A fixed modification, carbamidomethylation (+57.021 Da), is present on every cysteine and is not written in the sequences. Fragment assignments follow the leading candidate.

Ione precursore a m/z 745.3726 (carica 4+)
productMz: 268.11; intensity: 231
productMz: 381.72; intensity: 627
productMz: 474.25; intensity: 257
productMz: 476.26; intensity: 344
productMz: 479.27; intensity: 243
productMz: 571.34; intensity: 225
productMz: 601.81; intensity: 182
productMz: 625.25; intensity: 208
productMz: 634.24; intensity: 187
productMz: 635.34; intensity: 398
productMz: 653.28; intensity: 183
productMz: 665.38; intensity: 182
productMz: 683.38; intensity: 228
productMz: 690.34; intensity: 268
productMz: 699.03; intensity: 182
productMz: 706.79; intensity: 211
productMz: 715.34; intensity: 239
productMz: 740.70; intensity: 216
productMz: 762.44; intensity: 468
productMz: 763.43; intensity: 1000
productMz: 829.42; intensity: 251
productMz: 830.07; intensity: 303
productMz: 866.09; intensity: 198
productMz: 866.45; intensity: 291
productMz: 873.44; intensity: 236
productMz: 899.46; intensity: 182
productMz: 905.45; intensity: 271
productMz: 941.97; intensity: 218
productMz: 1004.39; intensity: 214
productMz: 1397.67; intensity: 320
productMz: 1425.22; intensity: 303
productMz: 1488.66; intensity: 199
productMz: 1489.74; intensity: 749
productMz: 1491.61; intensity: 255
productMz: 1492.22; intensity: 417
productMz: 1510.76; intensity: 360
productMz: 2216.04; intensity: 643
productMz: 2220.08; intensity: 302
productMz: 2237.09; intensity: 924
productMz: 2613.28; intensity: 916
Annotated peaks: y6^2 381.72; b8-H2O^2 474.25; b4-H2O 476.26; int. PRPQ 479.27; y5 665.38; y11-H2O^2 690.34; y6 762.44; y15^2 941.97; y11 1397.67; y23^2 1425.22; precursor^2 1489.74; y12 1510.76; y21 2613.28
Proposed sequence: EHVKPLFNMEDKICFVNDPRPQHK
Estimated confidence: 90%
Modifications: only the fixed ones | Precursor error: -2.6 ppm | Matched intensity: 39% | Cleavages seen: 7 of 23 | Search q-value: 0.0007 | Taxon: Mus musculus | Neutral mass: 2977.461 Da | Order not fixed by the main ion series: H2-V3, K4-M9, E10-K12, C14-D18, R20-K24

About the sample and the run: Sample source (organism): Mus musculus. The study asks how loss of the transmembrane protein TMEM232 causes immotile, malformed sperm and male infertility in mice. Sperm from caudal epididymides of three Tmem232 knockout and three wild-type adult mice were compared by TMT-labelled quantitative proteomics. The sample: material: sperm from caudal epididymis; time: 8 weeks old; multiplexed genotypes: Tmem232 knockout and wild type. Proteins were proteolysed with trypsin. Data were collected on timsTOF Pro. Peaks come from MaxQuant's processed lists, in which most multiply charged fragments are given as 1+.